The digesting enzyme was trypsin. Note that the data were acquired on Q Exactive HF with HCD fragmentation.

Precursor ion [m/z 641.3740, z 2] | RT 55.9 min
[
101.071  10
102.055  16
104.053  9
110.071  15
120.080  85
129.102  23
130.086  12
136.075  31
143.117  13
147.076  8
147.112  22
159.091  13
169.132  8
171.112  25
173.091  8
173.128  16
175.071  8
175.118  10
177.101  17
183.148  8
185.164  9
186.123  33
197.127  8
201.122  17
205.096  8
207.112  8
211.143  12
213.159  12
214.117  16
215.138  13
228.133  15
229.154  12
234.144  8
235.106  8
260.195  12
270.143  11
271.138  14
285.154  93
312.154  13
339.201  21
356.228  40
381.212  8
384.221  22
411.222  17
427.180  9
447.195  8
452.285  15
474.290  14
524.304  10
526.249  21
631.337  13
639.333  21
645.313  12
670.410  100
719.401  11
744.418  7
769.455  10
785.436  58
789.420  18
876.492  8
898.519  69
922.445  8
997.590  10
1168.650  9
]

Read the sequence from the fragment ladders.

The precursor sits at m/z 641.3740 with charge 2+, so the neutral mass is 1280.733 Da.

y series | from C-terminus | start H2O + H+ (19.018):
y1 147.112: +128.094 = K
y2 260.195: +113.083 = L/I
y4 474.290: +214.095 = tentatively D + V, order unknown
y6 670.410: +196.120 = tentatively P + V, order unknown
y7 785.436: +115.026 = D
y8 898.519: +113.083 = L/I
y9 997.590: +99.071 = V
y11 1168.650: +171.060 = tentatively G + N, order unknown
From the last y ion up to MH+: 113.09 = L/I

b ions read from the N-terminal end; the starting point is a proton (1.007):
b2 171.112: +170.105 = tentatively A + V, or G + L/I, order unknown
b3 285.154: +114.042 = N
b4 384.221: +99.067 = V

b 171.112 plus y 1168.650 differs from the neutral mass plus two protons by 57.01 = G

That gives LGNVLD[196.120][214.095]LK; these steps do not settle the rest. Any L could be I.

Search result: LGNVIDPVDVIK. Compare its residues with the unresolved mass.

196.120 Da is PV, whose residues add up to 196.121.
214.095 Da is DV, whose residues add up to 214.095.
Calculated mass 1280.734 Da; observed 1280.733 Da.

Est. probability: 99%
Identified fragments:
m/z 129.102: y(1)-H2O
m/z 130.086: y(1)-NH3
m/z 143.117: a(2)
m/z 147.112: y(1)
m/z 171.112: b(2)
m/z 260.195: y(2)
m/z 271.138: int GNV
m/z 285.154: b(3)
m/z 312.154: int DPV
m/z 356.228: a(4)
m/z 384.221: b(4)
m/z 411.222: int PVDV
m/z 427.180: int DPVD
m/z 474.290: y(4)
m/z 524.304: int PVDVI
m/z 670.410: y(6)
m/z 785.436: y(7)
m/z 898.519: y(8)
m/z 997.590: y(9)
m/z 1168.650: y(11)